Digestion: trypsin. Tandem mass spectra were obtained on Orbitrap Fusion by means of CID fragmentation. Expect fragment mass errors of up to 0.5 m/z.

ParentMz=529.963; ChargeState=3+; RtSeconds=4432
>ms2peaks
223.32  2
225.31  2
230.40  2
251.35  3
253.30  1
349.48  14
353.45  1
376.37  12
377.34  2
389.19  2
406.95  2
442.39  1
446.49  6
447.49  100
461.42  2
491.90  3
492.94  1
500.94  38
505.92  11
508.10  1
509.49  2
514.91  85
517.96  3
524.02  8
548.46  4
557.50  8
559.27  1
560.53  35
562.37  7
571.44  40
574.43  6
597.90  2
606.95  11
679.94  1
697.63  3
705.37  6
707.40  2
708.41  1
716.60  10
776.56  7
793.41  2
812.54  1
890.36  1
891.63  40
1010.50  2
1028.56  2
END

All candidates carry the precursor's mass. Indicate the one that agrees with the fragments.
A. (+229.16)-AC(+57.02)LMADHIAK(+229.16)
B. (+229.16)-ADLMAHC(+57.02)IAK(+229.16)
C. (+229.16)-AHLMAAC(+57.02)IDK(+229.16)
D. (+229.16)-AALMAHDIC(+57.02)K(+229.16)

(+229.16)-AC(+57.02)LMADHIAK(+229.16), option A. Count of matched b and y ions: 18 for A, 7 for B, 4 for C and 2 for D.

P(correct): 99%
Fragment assignments: 376.37 = y1, 447.49 = y2, 560.53 = y3, 697.63 = y4, 349.48 = y4^2+, 406.95 = y5^2+, 574.43 = b3, 705.37 = b4, 776.56 = b5, 891.63 = b6, 446.49 = b6^2+, 1028.56 = b7, 514.91 = b7^2+, 571.44 = b8^2+, 606.95 = b9^2+, 557.50 = b3-NH3, 1010.50 = b7-H2O, 505.92 = b7-H2O^2+, 562.37 = b8-H2O^2+, 377.34 = y1 iso1